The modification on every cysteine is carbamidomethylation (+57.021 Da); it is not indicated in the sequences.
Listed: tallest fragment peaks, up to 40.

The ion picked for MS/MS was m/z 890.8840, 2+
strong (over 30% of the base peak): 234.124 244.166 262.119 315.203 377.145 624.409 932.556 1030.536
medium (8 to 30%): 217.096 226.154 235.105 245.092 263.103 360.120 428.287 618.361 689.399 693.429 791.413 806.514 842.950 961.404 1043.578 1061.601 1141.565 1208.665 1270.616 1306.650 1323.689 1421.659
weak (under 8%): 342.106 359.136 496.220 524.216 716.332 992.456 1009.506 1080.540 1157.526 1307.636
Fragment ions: y(2)+ +PK = 244.17, y(3)+ +A = 315.20, y(4)+ +I = 428.29, y(6)+ +PV = 624.41, y(7)+ +S[Phospho] = 791.41, b(2)+ +NF = 262.12, b(3)+ +D = 377.15, b(4)+ +F = 524.22, y(2)-H2O+ = 226.15, y(7)-H3PO4+ = 693.43, y(8)-H3PO4+ = 806.51, y(10)-H3PO4+ = 1030.54, y(12)-H3PO4+ = 1306.65, b(2)-NH3+ = 245.09, b(3)-H2O+ = 359.14, b(3)-NH3+ = 360.12, a(2)+ = 234.12, a(4)+ = 496.22, internal FD = 263.10
Likeliest peptide: NFDFEGS[Phospho]LS[Phospho]PVIAPK
Confidence in the match: very strong
Other candidates: none close
Mods: phosphorylation on S7 and phosphorylation on S9
Molecular formula: C75H115N17O29P2
Error: +0.7 ppm
Share of listed intensity explained: 69%
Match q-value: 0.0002
Organism: Homo sapiens
Precursor neutral mass: 1779.753 Da
Order not fixed by the main ion series: N1-F2, E5-L8, P10-V11, P14-K15

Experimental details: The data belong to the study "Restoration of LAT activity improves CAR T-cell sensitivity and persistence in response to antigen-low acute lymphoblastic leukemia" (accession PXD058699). Sample: Homo sapiens. The peptides come from proteins digested with trypsin. Note that the instrument was Q Exactive HF-X. Fragment m/z values are singly charged equivalents where a charge could be assigned, and as recorded otherwise.